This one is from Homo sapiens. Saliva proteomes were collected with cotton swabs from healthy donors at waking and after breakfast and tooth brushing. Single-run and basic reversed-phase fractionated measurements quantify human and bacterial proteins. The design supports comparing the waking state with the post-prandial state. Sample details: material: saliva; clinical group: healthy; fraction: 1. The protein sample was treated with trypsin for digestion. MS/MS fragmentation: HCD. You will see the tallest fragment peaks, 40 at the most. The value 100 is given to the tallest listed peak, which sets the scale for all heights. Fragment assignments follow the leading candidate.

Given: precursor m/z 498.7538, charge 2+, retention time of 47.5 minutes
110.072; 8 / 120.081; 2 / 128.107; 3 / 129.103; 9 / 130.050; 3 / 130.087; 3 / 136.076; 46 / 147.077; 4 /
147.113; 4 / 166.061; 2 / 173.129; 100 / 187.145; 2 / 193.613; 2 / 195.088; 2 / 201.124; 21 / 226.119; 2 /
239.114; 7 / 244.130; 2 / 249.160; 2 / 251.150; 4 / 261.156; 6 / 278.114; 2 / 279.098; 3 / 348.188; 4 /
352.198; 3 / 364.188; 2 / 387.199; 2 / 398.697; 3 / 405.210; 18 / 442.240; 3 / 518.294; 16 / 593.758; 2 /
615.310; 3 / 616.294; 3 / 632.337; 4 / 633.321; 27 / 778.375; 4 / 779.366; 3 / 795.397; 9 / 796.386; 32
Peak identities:
147.113 → y1 +K
261.156 → y2 +N
348.188 → y3 +S
405.210 → y4 +G
518.294 → y5 +L
633.321 → y6 +N[+0.9840]
796.386 → y7 +Y
398.697 → y7++
201.124 → b2 +SL
364.188 → b3 +Y
129.103 → y1-H2O
130.087 → y1-NH3
244.130 → y2-NH3
387.199 → y4-H2O
615.310 → y6-H2O
616.294 → y6-NH3
778.375 → y7-H2O
173.129 → a2
279.098 → int. YN[+0.9840]
136.076 → Imm-Y
Leading candidate: SLYN[+0.9840]LGSNK
Certainty: secure, 99%
PTMs: deamidation on N4
Molecular formula: C43H69N11O16
Calculated mass: 995.4924 Da
Mass error: +0.7 ppm
Intensity explained: 82%
Backbone bonds with an ion: 7 of 8
Protein's organism: Homo sapiens
Order not fixed by the main ion series: S1-L2